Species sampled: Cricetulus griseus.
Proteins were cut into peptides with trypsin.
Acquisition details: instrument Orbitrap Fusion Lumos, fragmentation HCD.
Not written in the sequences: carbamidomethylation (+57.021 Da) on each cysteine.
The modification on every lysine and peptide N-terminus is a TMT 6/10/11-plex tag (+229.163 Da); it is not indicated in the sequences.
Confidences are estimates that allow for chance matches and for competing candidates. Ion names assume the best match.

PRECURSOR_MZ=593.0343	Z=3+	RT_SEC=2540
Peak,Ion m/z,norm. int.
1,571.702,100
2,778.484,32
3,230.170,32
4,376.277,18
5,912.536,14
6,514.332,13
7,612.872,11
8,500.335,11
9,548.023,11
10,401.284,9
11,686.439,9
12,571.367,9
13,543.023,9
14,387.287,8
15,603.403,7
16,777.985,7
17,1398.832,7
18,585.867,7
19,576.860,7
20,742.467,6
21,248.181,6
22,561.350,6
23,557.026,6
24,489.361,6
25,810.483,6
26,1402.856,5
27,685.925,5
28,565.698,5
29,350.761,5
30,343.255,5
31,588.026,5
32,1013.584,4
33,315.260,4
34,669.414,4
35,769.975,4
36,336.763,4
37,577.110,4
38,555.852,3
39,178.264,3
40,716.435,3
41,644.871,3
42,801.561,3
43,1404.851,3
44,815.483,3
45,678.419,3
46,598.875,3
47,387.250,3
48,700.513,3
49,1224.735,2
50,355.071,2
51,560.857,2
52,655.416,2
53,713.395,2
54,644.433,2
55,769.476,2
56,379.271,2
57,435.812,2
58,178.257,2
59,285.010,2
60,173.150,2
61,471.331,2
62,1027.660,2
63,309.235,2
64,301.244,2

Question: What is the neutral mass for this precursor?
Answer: Multiplying (m/z − 1.00728) by 3 gives a neutral mass of 1776.081 Da.

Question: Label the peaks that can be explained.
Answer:
mz,ion
230.170,tag ion
315.260,a1
343.255,b1
350.761,b2(2+)
376.277,y1
401.284,b3(2+)
489.361,y2
514.332,b5(2+)
571.702,prec-CH4SO(3+)
603.403,y3
644.871,b7(2+)
686.439,y4-CH4SO
700.513,b2
801.561,b3
815.483,y5-CH4SO
912.536,y6-CH4SO
1013.584,y7-CH4SO
1027.660,b5
1224.735,b7-CH4SO

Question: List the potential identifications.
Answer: LKTPEM[Oxidation]NIK
Match probability: 0.99

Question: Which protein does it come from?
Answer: Neuroblast differentiation-associated protein AHNAK isoform X20 (Ahnak, A0A9J7GVT0), residues 934 to 942; number of other genes with the same peptide: 1.